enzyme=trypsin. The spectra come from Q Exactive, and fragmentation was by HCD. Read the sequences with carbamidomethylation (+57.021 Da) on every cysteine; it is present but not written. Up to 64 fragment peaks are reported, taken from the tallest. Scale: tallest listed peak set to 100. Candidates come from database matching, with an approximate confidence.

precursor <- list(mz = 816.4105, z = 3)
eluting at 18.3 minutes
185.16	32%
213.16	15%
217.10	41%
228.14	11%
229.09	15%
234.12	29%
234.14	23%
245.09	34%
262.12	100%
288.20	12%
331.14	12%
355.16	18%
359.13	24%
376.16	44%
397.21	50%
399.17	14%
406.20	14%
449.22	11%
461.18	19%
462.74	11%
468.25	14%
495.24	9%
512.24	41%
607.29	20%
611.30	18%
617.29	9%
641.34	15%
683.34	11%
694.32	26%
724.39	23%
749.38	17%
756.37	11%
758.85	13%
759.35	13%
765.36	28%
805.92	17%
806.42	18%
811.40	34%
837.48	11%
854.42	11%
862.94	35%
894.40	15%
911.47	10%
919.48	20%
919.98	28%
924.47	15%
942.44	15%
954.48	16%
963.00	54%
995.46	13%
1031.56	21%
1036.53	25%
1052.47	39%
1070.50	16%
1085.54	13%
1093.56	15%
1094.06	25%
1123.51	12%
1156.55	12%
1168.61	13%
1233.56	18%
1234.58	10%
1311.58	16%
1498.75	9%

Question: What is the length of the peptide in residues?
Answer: A total of 21 residues.

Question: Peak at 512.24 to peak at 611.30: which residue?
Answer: The separation is 99.06, consistent with valine (V) at residue mass 99.07.

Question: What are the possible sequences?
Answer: {"FNNFSLNLNTNHGHILVDYSK": "almost certain"}

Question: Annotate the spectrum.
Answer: 185.16: int LV-CO; 213.16: int LV; 228.14: int LN; 229.09: int NN; 234.12: a2; 234.14: y2; 245.09: b2-NH3; 262.12: b2; 359.13: b3-NH3; 376.16: b3; 397.21: y3; 512.24: y4; 611.30: y5; 724.39: y6; 749.38: y13(2+); 805.92: y14(2+); 806.42: y14(2+) M+1; 837.48: y7; 854.42: y15-NH3(2+); 862.94: y15(2+); 919.48: y16(2+); 919.98: y16(2+) M+1; 954.48: y17-NH3(2+); 963.00: y17(2+); 1031.56: y9; 1036.53: y18(2+); 1093.56: y19(2+); 1094.06: y19(2+) M+1; 1168.61: y10

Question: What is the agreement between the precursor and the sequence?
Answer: The computed m/z is 816.4083; the error is therefore +2.7 ppm.